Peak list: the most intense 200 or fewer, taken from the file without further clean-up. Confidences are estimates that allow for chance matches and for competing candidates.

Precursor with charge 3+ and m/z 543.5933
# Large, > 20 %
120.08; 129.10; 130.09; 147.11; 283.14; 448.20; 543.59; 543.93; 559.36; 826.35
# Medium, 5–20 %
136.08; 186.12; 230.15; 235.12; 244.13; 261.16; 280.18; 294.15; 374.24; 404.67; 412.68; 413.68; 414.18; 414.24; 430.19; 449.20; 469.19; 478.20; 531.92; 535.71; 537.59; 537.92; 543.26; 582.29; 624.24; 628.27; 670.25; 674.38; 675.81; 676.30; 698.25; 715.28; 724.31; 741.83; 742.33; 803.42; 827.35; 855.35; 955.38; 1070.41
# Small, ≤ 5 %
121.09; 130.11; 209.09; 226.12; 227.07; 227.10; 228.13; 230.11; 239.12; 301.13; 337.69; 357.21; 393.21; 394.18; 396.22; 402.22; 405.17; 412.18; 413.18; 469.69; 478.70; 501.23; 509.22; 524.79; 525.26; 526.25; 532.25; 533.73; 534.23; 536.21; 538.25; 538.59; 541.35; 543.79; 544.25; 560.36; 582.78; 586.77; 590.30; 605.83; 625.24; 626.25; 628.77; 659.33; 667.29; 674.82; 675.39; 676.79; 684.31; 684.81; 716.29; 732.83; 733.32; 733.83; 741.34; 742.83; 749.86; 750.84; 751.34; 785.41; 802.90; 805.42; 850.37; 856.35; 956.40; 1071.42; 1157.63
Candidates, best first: {"FYHPEKEDGKLNK, carrying an aluminium ion in place of three protons (+23.958 Da) at an undetermined site": "90%"}
Source protein: Complement C3 (C3, P01024)
Residues: 1492-1504
Observed mass: 1627.758 Da
Interpreted peaks: 147.11 y1 +K, 261.16 y2 +N, 374.24 y3 +L, 559.36 y5 +GK, 280.18 y5 2+, 674.38 y6 +D, 337.69 y6 2+, 803.42 y7 +E, 402.22 y7 2+, 448.20 b3 +FYH, 698.25 b5 +PE(al), 826.35 b6 +K, 413.68 b6 2+, 955.38 b7 +E, 478.20 b7 2+, 1070.41 b8 +D, 535.71 b8 2+, 628.27 b10 2+ +GK, 684.81 b11 2+ +L, 741.83 b12 2+ +N, 129.10 y1-H2O, 130.09 y1-NH3, 244.13 y2-NH3, 357.21 y3-NH3, 785.41 y7-H2O, 393.21 y7-H2O 2+, 582.29 y10-H2O 2+, 582.78 y10-NH3 2+, 430.19 b3-H2O, 404.67 b6-H2O 2+, 469.19 b7-H2O 2+, 675.81 b11-H2O 2+, 732.83 b12-H2O 2+, 733.32 b12-NH3 2+, 283.14 a2, 670.25 a5, 537.59 prec-H2O 3+, 537.92 prec-NH3 3+, 543.59 prec 3+, 186.12 internal GK, 228.13 internal LN, 235.12 internal HP, 301.13 internal YH, 414.24 internal DGKL, 120.08 immonium F, 136.08 immonium Y, 121.09 immonium F isotope, 130.11 y1-H2O isotope, 405.17 b6-H2O 2+ isotope, 414.18 b6 2+ isotope, 449.20 b3 isotope, 469.69 b7-H2O 2+ isotope, 478.70 b7 2+ isotope, 536.21 b8 2+ isotope, 538.25 prec-NH3 3+ isotope, 538.59 prec-NH3 3+ 2nd isotope, 543.93 prec 3+ isotope, 560.36 y5 isotope, 628.77 b10 2+ isotope, 675.39 y6 isotope, 676.30 b11-H2O 2+ isotope, 733.83 b12-NH3 2+ isotope, 827.35 b6 isotope

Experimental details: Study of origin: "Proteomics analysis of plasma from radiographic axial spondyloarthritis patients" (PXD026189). organism=Homo sapiens. Sample details: material: depleted plasma; time: baseline; treatment: none (pre-treatment); clinical group: axial spondyloarthritis, responder. enzyme=trypsin. Mass spectrometer used: Q Exactive HF.